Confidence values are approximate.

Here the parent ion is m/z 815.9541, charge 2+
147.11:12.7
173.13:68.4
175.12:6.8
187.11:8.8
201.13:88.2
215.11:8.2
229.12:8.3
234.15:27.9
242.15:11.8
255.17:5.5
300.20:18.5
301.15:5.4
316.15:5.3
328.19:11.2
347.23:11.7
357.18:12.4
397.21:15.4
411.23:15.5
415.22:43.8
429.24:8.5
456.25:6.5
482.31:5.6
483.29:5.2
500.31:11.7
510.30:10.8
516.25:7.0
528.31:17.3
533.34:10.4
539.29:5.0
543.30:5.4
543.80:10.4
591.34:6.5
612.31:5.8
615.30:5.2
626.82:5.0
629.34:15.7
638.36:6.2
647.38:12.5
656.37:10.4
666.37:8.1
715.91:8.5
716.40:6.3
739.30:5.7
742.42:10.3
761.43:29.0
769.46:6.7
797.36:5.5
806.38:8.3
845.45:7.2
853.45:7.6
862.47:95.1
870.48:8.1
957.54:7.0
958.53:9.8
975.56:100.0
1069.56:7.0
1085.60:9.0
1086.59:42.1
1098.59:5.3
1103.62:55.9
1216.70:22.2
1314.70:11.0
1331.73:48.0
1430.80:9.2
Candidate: SLVDLQLTNNK[Carboxymethyl]ISK
Certainty: 0.75
Labelled peaks: {"y1": 147.11, "a2": 173.13, "int(VD-28)": 187.11, "b2": 201.13, "int(VD)": 215.11, "int(DL)": 229.12, "y2": 234.15, "int(LQ)": 242.15, "b3": 300.20, "int(NK[Carboxymethyl])": 301.15, "int(LVD)": 328.19, "y3": 347.23, "int(DLQ)": 357.18, "b4-18": 397.21, "b4": 415.22, "int(VDLQ)": 456.25, "a5": 500.31, "b5-18": 510.30, "int(TNNK[Carboxymethyl])": 516.25, "b5": 528.31, "y4": 533.34, "y9-18^2": 543.30, "y9-17^2": 543.80, "b6-18": 638.36, "y5": 647.38, "b6": 656.37, "y11^2": 666.37, "y12^2": 715.91, "y6": 761.43, "b7": 769.46, "y7-17": 845.45, "y7": 862.47, "y8-17": 958.53, "y8": 975.56, "y9-18": 1085.60, "y9-17": 1086.59, "b10": 1098.59, "y9": 1103.62, "y10": 1216.70, "y11-17": 1314.70, "y11": 1331.73, "y12": 1430.80}

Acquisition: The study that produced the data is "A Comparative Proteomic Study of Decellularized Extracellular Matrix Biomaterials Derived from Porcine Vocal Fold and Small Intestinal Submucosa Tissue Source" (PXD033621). Sample organism: Sus scrofa. Recorded for this sample: material: small intestinal submucosa; treatment: decellularized (commercial). enzyme=trypsin. Mass spectrometer: Orbitrap Fusion.